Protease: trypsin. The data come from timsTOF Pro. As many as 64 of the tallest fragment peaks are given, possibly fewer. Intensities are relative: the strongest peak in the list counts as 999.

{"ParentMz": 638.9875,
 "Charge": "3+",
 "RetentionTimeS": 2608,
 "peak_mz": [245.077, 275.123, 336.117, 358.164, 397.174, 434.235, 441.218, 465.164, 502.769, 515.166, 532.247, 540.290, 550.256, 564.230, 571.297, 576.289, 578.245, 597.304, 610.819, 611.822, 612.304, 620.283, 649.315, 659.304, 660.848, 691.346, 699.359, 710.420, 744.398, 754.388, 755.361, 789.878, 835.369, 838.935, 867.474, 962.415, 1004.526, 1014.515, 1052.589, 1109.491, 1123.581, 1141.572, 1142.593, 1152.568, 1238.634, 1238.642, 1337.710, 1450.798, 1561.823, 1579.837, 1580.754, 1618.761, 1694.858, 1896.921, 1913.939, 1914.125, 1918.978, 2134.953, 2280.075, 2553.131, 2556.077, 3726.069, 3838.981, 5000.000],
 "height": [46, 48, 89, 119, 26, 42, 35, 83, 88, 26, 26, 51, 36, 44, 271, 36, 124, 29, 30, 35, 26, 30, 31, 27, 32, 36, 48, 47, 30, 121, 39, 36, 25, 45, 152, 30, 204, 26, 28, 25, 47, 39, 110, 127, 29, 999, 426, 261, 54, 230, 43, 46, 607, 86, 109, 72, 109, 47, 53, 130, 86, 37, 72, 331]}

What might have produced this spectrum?
GYDELVPHHIDVVHER
Estimated probability: 99%

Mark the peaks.
441.22 y3 +HER, 540.29 y4 +V, 754.39 y6 +DV, 867.47 y7 +I, 434.24 y7 2+, 1004.53 y8 +H, 502.77 y8 2+, 1141.57 y9 +H, 571.30 y9 2+, 1238.64 y10 +P, 1337.71 y11 +V, 1450.80 y12 +L, 1579.84 y13 +E, 1694.86 y14 +D, 336.12 b3 +GYD, 465.16 b4 +E, 578.25 b5 +L, 1123.58 y9-H2O, 610.82 y10-H2O 2+, 660.85 y11-NH3 2+, 1561.82 y13-H2O, 838.94 y14-H2O 2+, 659.30 b6-H2O, 245.08 internal-DE, 275.12 internal-HH, 358.16 internal-DEL, 699.36 internal-PHHIDV

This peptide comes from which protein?
4-alpha-glucanotransferase (XAT740_LOCUS24945, A0A814Y762, Adineta ricciae), residues 654 to 669 (not unique: other genes encoding it, 7).

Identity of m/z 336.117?
The peak at m/z 336.117 is assigned to b3, which represents the first 3 residues (GYD), charge 1+.

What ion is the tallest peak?
m/z 1238.642 is due to y10, that is, the last 10 residues (PHHIDVVHER), charge 1+.